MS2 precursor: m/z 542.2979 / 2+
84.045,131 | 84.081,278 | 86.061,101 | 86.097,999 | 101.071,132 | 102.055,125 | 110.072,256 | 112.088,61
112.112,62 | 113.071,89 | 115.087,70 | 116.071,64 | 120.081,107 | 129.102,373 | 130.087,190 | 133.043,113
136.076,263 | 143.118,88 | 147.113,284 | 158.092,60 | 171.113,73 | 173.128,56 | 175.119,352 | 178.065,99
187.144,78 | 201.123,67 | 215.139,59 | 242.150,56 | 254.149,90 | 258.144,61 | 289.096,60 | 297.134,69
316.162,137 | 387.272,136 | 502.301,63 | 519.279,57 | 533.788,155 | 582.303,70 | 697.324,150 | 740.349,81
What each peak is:
y1: 175.119
y3: 387.272
y4: 502.301
b5: 582.303
b6: 697.324
y1-NH3: 158.092
precursor-NH3++: 533.788
Imm-L/I: 86.097
Imm-R-NH3: 112.088
Possible identities:
1) RNVPDDVLR (confidence 90%)
Molecular formula: C45H78N16O15
Calculated mass: 1082.5833 Da
Precursor error: -1.9 ppm
Matched intensity: 35%
Bond coverage: 3 of 8
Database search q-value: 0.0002
Protein match: Dipeptidase 1 (DPEP1, P16444)
Taxon: Homo sapiens
Measured neutral mass: 1082.581 Da
Order not fixed by the main ion series: R1-D5, V7-L8

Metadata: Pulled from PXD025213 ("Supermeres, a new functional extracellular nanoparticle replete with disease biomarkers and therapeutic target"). The sample is from Homo sapiens. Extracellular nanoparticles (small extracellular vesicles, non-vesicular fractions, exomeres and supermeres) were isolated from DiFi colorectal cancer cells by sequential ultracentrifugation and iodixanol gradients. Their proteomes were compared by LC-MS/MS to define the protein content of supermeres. Peptides were produced with trypsin as the protease. Note that the data were acquired on Q Exactive Plus with HCD fragmentation.